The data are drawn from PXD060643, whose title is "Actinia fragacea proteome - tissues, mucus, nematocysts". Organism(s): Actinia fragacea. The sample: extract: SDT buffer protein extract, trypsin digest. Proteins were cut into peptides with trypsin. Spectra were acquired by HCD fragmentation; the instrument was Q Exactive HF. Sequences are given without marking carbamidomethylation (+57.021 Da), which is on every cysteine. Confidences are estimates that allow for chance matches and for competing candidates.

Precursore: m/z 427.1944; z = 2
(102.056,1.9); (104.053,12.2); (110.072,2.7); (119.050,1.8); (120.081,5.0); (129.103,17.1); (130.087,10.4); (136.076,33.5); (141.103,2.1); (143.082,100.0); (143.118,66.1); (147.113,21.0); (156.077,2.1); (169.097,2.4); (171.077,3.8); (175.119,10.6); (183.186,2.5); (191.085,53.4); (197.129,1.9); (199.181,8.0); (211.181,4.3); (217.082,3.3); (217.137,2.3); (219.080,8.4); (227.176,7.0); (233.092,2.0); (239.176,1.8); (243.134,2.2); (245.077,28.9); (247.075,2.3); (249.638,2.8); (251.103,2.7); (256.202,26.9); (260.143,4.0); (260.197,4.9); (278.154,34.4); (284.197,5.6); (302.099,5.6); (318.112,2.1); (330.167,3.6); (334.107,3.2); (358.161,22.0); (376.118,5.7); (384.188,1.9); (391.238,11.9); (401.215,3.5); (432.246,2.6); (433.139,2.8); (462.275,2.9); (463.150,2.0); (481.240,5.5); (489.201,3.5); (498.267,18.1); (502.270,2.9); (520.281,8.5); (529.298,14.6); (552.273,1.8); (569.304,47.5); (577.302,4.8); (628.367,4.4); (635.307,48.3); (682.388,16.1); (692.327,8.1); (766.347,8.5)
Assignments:
y1+ +K: 147.113
y2+ +M: 278.154
y3+ +I: 391.238
y4+ +E: 520.281
y5+ +D: 635.307
y6+ +M: 766.347
b2+ +SM: 219.080
b3+ +D: 334.107
b4+ +E: 463.150
y1-H2O+: 129.103
y1-NH3+: 130.087
y2-H2O+: 260.143
y4-H2O+: 502.270
a2+: 191.085
int. DEI: 358.161
int. MDE: 376.118
int. MDEI: 489.201
imm(E): 102.056
imm(M): 104.053
Rank 1: SMDEIMK (0.99)
Modifications: none
Formula: C34H60N8O13S2
Calculated mass: 852.3721 Da
Precursor error: +2.5 ppm
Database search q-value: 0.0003
Observed mass: 852.374 Da
Peptide ends: one end was not made by the enzyme